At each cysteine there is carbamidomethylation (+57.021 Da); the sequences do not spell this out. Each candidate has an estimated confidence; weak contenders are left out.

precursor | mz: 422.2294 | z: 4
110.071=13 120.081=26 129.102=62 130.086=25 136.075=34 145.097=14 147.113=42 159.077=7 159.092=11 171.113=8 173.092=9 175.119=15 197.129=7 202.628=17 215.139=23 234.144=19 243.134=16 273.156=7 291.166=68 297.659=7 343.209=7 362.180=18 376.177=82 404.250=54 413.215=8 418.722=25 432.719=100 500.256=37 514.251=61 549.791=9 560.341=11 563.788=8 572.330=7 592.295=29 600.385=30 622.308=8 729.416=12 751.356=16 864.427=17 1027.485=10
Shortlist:
- AERQHELYVGVLGSK - high
Modified residues: none
Molecular formula: C74H120N22O23
Calculated monoisotopic mass: 1684.8897 Da
Precursor error: -0.7 ppm
Matched intensity: 76%
Bond coverage: 10 of 14
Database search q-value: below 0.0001
Protein: N(G),N(G)-dimethylarginine dimethylaminohydrolase 1 (Ddah1, Q9CWS0)
Protein positions: 43-57
Neutral mass: 1684.888 Da
Order taken from the database: A1-H5
Annotated peaks: H immonium at 110.071, y1-H2O at 129.102, y1-NH3 at 130.086, Y immonium at 136.075, y1 at 147.113, int. LG at 171.113, a2 at 173.092, y4(2+) at 202.628, int. EL-CO at 215.139, y2 at 234.144, int. EL at 243.134, y3-H2O at 273.156, y3 at 291.166, b6(2+) at 376.177, y4 at 404.250, b7(2+) at 432.719, b8(2+) at 514.251, y6 at 560.341, b9(2+) at 563.788, b10(2+) at 592.295, b5 at 622.308, b6 at 751.356, b7 at 864.427, b8 at 1027.485

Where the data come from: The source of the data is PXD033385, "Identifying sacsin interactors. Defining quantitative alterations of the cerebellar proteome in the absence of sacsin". The study covers Homo sapiens and Mus musculus. Peptides were produced with trypsin as the protease. Fragmentation technique: HCD.